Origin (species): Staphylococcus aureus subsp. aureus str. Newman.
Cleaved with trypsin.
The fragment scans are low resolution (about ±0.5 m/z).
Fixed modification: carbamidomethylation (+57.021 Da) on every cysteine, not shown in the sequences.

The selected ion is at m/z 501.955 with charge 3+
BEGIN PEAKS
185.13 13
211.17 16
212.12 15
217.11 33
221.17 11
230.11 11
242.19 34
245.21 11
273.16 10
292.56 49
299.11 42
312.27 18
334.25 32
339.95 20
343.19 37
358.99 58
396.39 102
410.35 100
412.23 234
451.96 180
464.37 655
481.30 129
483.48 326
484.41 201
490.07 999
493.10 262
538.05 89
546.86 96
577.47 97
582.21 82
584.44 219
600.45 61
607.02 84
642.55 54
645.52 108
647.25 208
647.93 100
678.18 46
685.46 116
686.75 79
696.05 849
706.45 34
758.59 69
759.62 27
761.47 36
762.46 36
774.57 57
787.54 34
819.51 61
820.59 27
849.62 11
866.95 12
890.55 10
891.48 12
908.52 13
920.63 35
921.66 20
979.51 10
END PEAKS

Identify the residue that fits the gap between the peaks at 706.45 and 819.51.
Subtraction gives 113.06, which matches the residue mass of leucine or isoleucine (L/I) (113.08).

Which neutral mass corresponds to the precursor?
The value is 1502.843 Da, the product of (m/z − 1.00728) and 3.

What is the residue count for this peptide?
Number of residues: 13.

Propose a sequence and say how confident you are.
IPTK(+8.01)EEITTAINR(+10.01), probability 0.99

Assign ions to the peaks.
b2 (211.17), y4^2 (242.19), y2 (299.11), b3 (312.27), y6-18^2 (334.25), y6^2 (343.19), b7^2 (410.35), y3 (412.23), b8-18^2 (451.96), y8^2 (464.37), y4 (483.48), b10-18^2 (538.05), b10^2 (546.86), b5 (577.47), y5 (584.44), y11^2 (647.25), y6 (685.46), y12^2 (696.05), b6 (706.45), b7 (819.51), b7 iso1 (820.59), b8 (920.63), b8 iso1 (921.66)

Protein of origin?
5-methyltetrahydropteroyltriglutamate--homocysteine methyltransferase (metE, A6QE38), residues 687 to 699.

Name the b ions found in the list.
b2, b3, b5, b6, b7, b8 and b10.

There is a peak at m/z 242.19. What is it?
The annotation at m/z 242.19 is y4^2, which stands for the last 4 residues (AINR), charge 2+.